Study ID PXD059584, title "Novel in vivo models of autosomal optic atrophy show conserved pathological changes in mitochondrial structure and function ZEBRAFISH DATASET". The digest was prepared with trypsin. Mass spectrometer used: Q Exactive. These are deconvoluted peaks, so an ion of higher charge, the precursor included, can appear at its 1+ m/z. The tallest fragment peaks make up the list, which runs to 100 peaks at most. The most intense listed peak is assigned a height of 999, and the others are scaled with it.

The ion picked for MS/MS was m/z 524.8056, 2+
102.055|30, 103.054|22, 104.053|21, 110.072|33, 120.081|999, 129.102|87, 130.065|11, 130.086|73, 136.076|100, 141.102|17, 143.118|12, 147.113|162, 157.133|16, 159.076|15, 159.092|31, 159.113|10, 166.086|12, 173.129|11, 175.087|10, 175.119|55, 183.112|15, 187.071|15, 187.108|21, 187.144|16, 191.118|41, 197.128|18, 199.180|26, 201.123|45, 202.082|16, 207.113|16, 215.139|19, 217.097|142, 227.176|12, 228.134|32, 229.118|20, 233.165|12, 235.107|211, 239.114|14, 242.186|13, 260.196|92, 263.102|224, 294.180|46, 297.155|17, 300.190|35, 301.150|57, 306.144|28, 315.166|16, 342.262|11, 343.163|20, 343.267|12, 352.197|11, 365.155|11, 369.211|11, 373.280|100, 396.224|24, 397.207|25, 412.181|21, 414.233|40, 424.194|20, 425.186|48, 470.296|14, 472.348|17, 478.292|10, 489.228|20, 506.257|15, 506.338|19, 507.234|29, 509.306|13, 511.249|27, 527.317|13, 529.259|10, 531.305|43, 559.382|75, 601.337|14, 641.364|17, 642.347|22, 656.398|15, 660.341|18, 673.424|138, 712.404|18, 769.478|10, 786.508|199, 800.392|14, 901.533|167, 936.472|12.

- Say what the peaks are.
  147.113 (y1) | 260.196 (y2) | 373.280 (y3) | 472.348 (y4) | 559.382 (y5) | 673.424 (y6) | 786.508 (y7) | 901.533 (y8) | 263.102 (b2) | 129.102 (y1-H2O) | 130.086 (y1-NH3) | 242.186 (y2-H2O) | 656.398 (y6-NH3) | 769.478 (y7-NH3) | 235.107 (a2) | 159.113 (int. SV-CO) | 187.108 (int. SV) | 199.180 (int. LL-CO) | 201.123 (int. DL-CO) | 202.082 (int. NS) | 227.176 (int. LL) | 228.134 (int. LN) | 229.118 (int. DL) | 297.155 (int. LNS-H2O) | 300.190 (int. SVL) | 301.150 (int. NSV) | 315.166 (int. LNS) | 343.163 (int. DLN) | 414.233 (int. LNSV) | 120.081 (immonium F)

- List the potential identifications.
  FDLNSVLLK
Confidence: 99%